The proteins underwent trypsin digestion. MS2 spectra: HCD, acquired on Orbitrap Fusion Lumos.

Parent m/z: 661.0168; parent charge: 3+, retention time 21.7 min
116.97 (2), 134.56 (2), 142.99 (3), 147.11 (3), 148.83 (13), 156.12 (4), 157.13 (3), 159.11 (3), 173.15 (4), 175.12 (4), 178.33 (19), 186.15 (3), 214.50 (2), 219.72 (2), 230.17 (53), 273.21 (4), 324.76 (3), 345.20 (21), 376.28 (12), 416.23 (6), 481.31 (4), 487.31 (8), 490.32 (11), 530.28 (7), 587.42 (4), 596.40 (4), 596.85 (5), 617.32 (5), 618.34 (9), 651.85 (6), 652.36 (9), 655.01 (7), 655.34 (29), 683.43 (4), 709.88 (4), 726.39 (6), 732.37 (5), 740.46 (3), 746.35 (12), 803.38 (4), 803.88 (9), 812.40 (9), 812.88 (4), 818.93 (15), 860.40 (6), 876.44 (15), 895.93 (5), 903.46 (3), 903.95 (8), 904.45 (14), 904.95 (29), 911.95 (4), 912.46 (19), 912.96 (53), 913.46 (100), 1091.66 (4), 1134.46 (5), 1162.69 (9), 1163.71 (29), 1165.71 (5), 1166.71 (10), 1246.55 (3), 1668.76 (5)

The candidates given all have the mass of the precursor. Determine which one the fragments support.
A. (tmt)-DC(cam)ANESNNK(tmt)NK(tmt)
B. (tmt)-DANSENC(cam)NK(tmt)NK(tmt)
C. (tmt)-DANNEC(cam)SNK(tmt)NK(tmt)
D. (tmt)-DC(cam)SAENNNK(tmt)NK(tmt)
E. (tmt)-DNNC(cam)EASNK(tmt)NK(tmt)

B
Looking at matched b and y ions, we get 9 for A, 14 for B, 11 for C, 8 for D and 8 for E.

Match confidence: almost certain
Interpreted peaks:
ion	m/z
y1	376.28
y2	490.32
y4 2+	481.31
y6 2+	618.34
y8 2+	726.39
y10 2+	818.93
b1	345.20
b2	416.23
b3	530.28
b4	617.32
b5	746.35
b6	860.40
b8	1134.46
b10 2+	803.38
parent-H2O 3+	655.01
parent-NH3 3+	655.34
cleaved tag	230.17